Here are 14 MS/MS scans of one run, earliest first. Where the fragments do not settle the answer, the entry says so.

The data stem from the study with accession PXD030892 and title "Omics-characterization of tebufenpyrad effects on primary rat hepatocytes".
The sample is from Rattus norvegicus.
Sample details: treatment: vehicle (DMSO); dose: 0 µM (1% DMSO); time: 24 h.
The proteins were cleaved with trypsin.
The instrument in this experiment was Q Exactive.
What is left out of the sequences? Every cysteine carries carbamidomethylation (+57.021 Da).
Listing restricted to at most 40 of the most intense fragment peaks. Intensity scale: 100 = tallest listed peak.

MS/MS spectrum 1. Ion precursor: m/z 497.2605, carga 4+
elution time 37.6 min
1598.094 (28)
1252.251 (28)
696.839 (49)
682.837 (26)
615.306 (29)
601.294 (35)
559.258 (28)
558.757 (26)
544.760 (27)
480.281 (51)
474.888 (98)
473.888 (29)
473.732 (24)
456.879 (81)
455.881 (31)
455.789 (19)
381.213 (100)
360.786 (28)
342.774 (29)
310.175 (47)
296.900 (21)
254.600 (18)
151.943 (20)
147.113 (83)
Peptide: IKENGECRELYLVAYK with an M+1 precursor
Confidence: probable
Calculated mass: 1984.0088 Da
Bond coverage: 7 of 15
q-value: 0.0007
Residues whose order the peaks leave open: I1-E9
Fragment assignments: y3 at 381.21, y1 at 147.11, y4 at 480.28, b11++ at 696.84, y2 at 310.18, b10++ at 615.31, b9++ iso1 at 559.26, b9++ at 558.76

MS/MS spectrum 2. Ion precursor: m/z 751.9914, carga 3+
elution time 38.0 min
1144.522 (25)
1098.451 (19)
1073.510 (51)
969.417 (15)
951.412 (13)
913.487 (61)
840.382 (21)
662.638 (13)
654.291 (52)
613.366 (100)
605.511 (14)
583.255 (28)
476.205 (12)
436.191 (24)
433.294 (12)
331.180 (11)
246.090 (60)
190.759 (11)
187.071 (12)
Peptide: KYSNPSNCFGEESVAFCEK with an M+1 precursor
Confidence: probable
Calculated mass: 2251.9514 Da
Bond coverage: 7 of 18
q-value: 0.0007
Residues whose order the peaks leave open: K1-C8, G10-E11, S13-V14, C17-K19
Fragment assignments: y5 at 654.29, y4 at 583.26, y3 at 436.19, y7 at 840.38, b9 at 1098.45, y8 at 969.42, b8 at 951.41, b8++ at 476.21

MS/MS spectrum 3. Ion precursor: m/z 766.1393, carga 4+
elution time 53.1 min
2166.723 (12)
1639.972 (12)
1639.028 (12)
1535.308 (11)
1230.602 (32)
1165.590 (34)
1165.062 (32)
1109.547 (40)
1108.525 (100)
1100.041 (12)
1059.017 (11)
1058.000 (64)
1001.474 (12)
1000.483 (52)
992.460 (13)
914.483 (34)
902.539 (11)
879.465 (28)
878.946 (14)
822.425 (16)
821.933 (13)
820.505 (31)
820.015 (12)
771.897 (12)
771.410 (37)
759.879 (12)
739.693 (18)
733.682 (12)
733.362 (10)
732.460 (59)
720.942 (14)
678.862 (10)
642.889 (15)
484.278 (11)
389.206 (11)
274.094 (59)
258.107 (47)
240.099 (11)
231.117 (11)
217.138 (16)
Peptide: STSILVMLTDGDANTGESRPEKIQENVR with an M+1 precursor
Confidence: probable
Calculated mass: 3059.5193 Da
Bond coverage: 10 of 27
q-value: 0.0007
Residues whose order the peaks leave open: S1-I4, L5-V6, G11-D12, G16-R28
Fragment assignments: y20++ at 1108.53, y19++ at 1058.00, y18++ at 1000.48, b3-H2O at 258.11, y13++ at 771.41, y16++ at 914.48, y21++ at 1165.06, y22++ at 1230.60, y15++ at 878.95, y14++ at 821.93, b4 at 389.21, internal VM at 231.12, b5-H2O at 484.28

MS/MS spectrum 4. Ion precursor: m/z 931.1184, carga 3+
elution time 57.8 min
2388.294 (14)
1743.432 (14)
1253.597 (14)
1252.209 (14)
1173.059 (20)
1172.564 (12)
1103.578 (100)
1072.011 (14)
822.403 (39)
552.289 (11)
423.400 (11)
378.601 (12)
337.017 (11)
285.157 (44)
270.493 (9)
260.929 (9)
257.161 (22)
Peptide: GNIYSINEGYAKDFDPAINEYIQR with an M+1 precursor
Confidence: uncertain
Fragment assignments: y9 at 1103.58, b3 at 285.16, y6 at 822.40, a3 at 257.16, y18++ at 1072.01, y21++ at 1253.60, y9++ at 552.29

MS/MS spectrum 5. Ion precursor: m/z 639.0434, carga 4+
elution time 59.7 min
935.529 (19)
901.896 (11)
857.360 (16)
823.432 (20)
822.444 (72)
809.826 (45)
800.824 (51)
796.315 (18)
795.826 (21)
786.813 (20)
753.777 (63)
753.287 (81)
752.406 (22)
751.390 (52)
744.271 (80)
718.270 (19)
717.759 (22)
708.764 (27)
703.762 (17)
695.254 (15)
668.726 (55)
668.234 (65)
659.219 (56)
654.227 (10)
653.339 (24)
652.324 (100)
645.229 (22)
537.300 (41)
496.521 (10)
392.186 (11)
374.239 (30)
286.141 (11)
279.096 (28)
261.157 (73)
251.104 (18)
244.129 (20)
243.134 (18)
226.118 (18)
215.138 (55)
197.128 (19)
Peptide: ELACDDPETEHVALIAVDYLNK with a calcium ion in place of two protons (+37.947 Da) (unlocalised)
Confidence: probable
Fragment assignments: y5 at 652.32, b13++ at 753.29, b13-H2O++ at 744.27, y2 at 261.16, y7 at 822.44, b11++ at 668.23, b11-H2O++ at 659.22, a2 at 215.14, y6 at 751.39, b14-H2O++ at 800.82, b14++ at 809.83, y4 at 537.30, y3 at 374.24, b12-H2O++ at 708.76, b12++ at 717.76, y2-NH3 at 244.13, y8 at 935.53, b2 at 243.13, b15-H2O++ at 857.36, internal DYL at 392.19, internal AVD at 286.14, b16++ at 901.90

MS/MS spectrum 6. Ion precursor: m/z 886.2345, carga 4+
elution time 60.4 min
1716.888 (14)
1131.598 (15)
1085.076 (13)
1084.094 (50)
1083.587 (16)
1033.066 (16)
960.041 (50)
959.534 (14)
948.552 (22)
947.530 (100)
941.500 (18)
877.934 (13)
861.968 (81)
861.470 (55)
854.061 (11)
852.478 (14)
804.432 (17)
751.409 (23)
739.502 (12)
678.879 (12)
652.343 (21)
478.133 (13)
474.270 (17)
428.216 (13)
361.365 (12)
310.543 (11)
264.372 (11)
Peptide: KKRPIHLSFDVDGLDPVFTPATGTPVVGGLSYR with an M+2 precursor
Confidence: uncertain
Fragment assignments: y9 at 947.53, b15++ iso1 at 861.97, b15++ at 861.47, b19++ iso1 at 1084.09, b17++ iso1 at 960.04, y7 at 751.41, y6 at 652.34, y9++ at 474.27, b19++ at 1083.59, b18++ at 1033.07, b17++ at 959.53, internal PATGT at 428.22

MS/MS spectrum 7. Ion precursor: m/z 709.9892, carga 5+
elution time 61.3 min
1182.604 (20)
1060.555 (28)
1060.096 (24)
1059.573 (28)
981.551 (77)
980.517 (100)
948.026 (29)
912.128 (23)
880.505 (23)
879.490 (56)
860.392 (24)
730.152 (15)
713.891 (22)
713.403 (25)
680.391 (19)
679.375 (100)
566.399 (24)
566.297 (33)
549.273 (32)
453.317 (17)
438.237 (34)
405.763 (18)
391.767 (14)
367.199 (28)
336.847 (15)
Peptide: LKKPVPFSDYIHPVCLPDKQTVTSLLQAGYK with an M+3 precursor
Confidence: probable
Calculated mass: 3541.9007 Da
Bond coverage: 9 of 30
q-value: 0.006
Residues whose order the peaks leave open: L1-V5, P6-F7, S8-H12, P13-L16, P17-T23, S24-L25, G29-K31
Fragment assignments: y6 at 679.38, y8 at 879.49, y4 at 438.24, y5 at 566.30, y5-NH3 at 549.27, b16++ at 948.03, y19++ at 1059.57, y3 at 367.20, b12++ at 713.40, b5 at 566.40, b7++ at 405.76, internal KKPV at 453.32

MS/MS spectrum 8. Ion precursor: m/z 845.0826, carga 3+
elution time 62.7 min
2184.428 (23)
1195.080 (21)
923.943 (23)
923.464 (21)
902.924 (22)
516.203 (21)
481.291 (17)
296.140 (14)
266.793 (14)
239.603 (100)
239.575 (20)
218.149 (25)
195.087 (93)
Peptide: HGTFMLAFNLTDENRGLSFYAK with an M+1 precursor
Confidence: uncertain
Fragment assignments: b2 at 195.09, y2 at 218.15, b16++ at 902.92, y16++ at 923.46, b3 at 296.14

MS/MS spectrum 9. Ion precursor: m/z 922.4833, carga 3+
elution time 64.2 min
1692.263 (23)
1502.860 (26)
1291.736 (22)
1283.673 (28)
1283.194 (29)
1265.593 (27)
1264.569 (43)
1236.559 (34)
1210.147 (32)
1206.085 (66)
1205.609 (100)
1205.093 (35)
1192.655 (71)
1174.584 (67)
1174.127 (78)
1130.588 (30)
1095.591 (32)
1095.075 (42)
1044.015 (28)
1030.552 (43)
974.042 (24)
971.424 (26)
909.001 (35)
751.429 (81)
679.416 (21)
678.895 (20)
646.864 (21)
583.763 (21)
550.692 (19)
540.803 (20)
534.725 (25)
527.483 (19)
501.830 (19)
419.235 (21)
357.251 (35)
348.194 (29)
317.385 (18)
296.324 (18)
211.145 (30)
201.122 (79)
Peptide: SLFASAENEPPVPLVGNWRPPQPIK and a sodium ion in place of a proton (+21.982 Da), position not fixed by the fragments
Confidence: probable
Fragment assignments: y13++ at 751.43, b2 at 201.12, y21++ at 1174.13, y10 at 1192.66, b12 at 1264.57, y18++ at 1030.55, y19++ at 1095.08, b22++ at 1205.09, y3 at 357.25, internal PL at 211.15, y20++ at 1130.59, b3 at 348.19, b19++ at 1044.02, b9 at 971.42, y11 at 1291.74, y6 at 679.42, b4 at 419.24

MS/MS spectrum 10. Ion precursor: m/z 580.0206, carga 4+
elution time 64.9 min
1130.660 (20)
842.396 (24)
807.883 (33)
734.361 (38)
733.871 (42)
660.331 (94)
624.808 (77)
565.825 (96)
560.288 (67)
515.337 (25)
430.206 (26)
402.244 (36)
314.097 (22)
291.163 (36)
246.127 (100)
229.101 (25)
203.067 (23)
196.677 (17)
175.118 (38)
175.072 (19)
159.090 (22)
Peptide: DSEQDKFFAEFLYDYSRR with an M+1 precursor
Confidence: secure
Calculated mass: 2315.0495 Da
Bond coverage: 9 of 17
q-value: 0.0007
Residues whose order the peaks leave open: E3-F7, F11-L12, Y13-D14, Y15-R17
Fragment assignments: y10++ at 660.33, y9++ at 624.81, y8++ at 560.29, y11++ at 733.87, y17+++ at 734.36, y1 at 175.12, y4++ at 291.16, y6++ at 430.21, y6-NH3 at 842.40, b2 at 203.07, b3-H2O at 314.10, a2 at 175.07

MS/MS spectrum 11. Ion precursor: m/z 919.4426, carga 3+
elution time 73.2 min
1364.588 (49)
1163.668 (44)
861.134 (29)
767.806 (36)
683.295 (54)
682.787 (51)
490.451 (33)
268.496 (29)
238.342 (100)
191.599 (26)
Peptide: VKLVFWQFDVEPSEGCFYDYVK with an M+1 precursor
Confidence: uncertain
Fragment assignments: y11++ iso1 at 683.30, y11++ at 682.79, y11 at 1364.59

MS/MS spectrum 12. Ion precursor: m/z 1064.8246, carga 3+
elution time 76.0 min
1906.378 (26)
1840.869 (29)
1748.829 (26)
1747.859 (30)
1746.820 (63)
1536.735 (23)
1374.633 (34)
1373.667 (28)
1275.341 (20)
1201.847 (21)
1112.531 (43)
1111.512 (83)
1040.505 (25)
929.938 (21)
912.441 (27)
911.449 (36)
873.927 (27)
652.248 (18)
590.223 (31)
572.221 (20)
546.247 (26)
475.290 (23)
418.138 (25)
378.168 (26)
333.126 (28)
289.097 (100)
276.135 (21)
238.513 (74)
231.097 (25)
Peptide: TACQEYSVTEFQPLYYVAESFSDAKEK with an M+2 precursor
Confidence: probable
Calculated mass: 3189.4489 Da
Bond coverage: 9 of 26
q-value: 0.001
Residues whose order the peaks leave open: T1-C3, Q4-E5, Y6-Q12, P13-L14, Y16-V17, S20-D23, A24-K27
Fragment assignments: y10 at 1111.51, y8 at 911.45, b5 at 590.22, y12 at 1373.67, b3 at 333.13, y15++ at 873.93, internal TEF at 378.17, y9 at 1040.51, y13 at 1536.74, y4 at 475.29, b5-H2O at 572.22

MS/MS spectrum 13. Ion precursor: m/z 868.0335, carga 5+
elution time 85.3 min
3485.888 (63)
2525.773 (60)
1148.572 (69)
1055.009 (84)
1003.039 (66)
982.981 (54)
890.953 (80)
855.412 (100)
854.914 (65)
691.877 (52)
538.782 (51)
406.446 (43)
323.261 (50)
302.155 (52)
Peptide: GLMLLLNDTHHFSNDITGELGQFYQDIIWDDTKQTVR with an M+2 precursor
Confidence: uncertain
Fragment assignments: b15++ iso1 at 855.41, b19++ at 1055.01, y14++ at 890.95, y9 at 1148.57, b15++ at 854.91, b3 at 302.16

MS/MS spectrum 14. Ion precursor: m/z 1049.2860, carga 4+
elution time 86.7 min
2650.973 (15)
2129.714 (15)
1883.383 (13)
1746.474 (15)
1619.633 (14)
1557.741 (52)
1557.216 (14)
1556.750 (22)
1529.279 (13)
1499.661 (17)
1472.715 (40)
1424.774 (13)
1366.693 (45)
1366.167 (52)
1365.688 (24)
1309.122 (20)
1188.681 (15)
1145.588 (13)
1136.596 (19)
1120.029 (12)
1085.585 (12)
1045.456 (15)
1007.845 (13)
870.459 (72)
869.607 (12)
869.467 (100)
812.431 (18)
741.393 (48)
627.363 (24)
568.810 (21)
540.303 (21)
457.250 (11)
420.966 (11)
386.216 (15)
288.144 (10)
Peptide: FSVDVFEETRGYILEVYGVHFELPDLGPIGANGLANPR with an M+3 precursor
Confidence: probable
Calculated mass: 4190.1113 Da
Bond coverage: 10 of 37
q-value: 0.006
Residues whose order the peaks leave open: F1-E22, P24-L26, P28-I29, G33-L34, N36-R38
Fragment assignments: y9 at 869.47, y7 at 741.39, y6 at 627.36, b23++ at 1365.69, b27++ at 1556.75, y12++ at 568.81, y11++ at 540.30, b22++ at 1309.12, y12 at 1136.60, y8 at 812.43, y3 at 386.22, y22-NH3++ at 1145.59, y4 at 457.25